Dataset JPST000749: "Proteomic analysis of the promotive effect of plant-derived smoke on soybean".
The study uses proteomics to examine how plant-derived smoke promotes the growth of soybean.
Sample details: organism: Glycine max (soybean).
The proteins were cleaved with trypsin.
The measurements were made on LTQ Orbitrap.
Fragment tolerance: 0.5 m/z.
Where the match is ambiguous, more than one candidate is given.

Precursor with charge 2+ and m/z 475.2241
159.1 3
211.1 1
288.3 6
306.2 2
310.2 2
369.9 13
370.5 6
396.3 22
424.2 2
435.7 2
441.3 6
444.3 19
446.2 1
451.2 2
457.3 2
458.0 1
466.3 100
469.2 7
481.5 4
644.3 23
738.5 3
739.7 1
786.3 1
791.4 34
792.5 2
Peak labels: 310.2: y2 +YK | 424.2: y3 +N | 481.5: y4 +G | 644.3: y5 +Y | 791.4: y6 +F | 396.3: y6(2+) | 159.1: b2 +GT | 306.2: b3 +F | 469.2: b4 +Y | 288.3: b3-18 | 451.2: b4-18 | 786.3: b7-17 | 441.3: a4 | 466.3: precursor-18(2+) | 792.5: y6+i
Candidate sequences:
#1 GTFYGNYK (prob. 99%)
PTMs: none
Elemental formula: C45H60N10O13
Calculated mass: 948.4341 Da
Intensity explained: 81%
Observed mass: 948.434 Da
Order not fixed by the main ion series: G1-T2, Y7-K8